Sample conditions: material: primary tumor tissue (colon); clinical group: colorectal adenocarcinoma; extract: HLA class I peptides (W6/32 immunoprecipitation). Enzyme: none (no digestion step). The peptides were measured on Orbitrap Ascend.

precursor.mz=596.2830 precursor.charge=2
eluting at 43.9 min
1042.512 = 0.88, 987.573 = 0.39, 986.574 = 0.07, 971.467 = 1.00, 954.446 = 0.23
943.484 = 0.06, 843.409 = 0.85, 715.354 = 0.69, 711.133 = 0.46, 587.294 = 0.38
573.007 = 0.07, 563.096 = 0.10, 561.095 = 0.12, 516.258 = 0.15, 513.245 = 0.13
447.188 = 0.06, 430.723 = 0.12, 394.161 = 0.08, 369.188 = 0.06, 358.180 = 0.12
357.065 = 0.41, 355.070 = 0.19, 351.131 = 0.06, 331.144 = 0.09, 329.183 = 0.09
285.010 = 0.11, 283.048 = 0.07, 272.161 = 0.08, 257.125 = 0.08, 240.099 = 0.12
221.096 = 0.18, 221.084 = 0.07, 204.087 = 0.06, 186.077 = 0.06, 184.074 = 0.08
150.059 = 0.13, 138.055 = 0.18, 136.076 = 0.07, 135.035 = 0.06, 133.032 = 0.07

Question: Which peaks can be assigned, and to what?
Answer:
| m/z | ion |
|---|---|
| 150.059 | y1 |
| 221.096 | y2 |
| 257.125 | internal-QQ |
| 331.144 | y3-H2O |
| 358.180 | b6 2+ |
| 369.188 | b3 |
| 513.245 | b9-NH3 2+ |
| 516.258 | b4 |
| 587.294 | b5 |
| 715.354 | b6 |
| 843.409 | b7 |
| 954.446 | b8-NH3 |
| 971.467 | b8 |
| 1042.512 | b9 |

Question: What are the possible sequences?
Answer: RPDFAQQQAM
Reliability: 99%

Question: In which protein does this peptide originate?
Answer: pre-mRNA 3' end processing protein WDR33 (WDR33, Q9C0J8), residues 29 to 38.

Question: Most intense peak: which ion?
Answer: Ion b8 is the peak at m/z 971.467: the first 8 residues (RPDFAQQQ), charge 1+.

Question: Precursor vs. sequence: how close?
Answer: The deviation from the calculated m/z of 596.2824 is +1.0 ppm.

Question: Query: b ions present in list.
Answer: b3, b4, b5, b6, b7, b8 and b9.